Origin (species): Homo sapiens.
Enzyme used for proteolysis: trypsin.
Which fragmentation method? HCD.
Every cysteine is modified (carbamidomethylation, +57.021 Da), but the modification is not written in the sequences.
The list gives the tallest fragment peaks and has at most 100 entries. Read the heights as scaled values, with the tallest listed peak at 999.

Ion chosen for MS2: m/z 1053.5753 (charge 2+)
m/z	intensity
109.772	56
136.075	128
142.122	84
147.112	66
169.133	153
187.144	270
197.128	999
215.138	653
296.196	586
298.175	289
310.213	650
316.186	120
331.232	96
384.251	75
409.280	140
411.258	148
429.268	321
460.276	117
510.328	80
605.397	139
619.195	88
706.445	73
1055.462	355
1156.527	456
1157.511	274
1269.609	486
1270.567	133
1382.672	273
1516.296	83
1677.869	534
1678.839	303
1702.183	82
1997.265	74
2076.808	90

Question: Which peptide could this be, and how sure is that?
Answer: ITLTPVVILTGYMDEELAK (99%)

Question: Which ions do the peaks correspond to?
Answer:
136.075,Y immonium
147.112,y1
187.144,a2
197.128,b2-18
215.138,b2
296.196,PVV internal
298.175,TPV internal
310.213,b3-18
316.186,TLT internal
331.232,y3
409.280,PVVI internal
411.258,b4-18
429.268,b4
460.276,y4
706.445,b7-18
1055.462,y9
1156.527,y10
1269.609,y11
1382.672,y12
1677.869,y15

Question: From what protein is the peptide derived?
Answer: Testis-expressed basic protein 1 (TSBP1, Q5SRN2), residues 207 to 225.